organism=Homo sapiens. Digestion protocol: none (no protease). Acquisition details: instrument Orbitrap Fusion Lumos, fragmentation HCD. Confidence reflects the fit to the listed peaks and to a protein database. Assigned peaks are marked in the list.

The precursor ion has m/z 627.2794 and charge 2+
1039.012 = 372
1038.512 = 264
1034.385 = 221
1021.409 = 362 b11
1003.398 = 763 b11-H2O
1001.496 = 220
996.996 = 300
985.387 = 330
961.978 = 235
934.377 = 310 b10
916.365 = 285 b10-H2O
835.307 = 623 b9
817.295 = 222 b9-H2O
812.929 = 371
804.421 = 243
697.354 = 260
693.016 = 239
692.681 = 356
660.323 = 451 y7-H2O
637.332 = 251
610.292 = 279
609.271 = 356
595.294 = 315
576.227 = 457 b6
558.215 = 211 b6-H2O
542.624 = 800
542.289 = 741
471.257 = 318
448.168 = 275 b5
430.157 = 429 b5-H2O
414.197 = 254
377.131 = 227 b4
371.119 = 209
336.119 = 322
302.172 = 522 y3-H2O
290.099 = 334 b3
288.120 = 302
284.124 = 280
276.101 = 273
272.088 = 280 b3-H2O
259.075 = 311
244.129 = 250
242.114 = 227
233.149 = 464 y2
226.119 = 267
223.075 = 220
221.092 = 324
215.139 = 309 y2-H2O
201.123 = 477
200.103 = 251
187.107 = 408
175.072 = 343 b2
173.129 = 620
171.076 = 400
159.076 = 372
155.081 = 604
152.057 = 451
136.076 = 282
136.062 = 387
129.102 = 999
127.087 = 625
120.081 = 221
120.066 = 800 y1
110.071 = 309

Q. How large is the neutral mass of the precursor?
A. 1252.544 Da; that is (m/z − 1.00728) times 2.

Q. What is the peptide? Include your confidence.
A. SSDSAQGSDVSLT (confidence 0.99)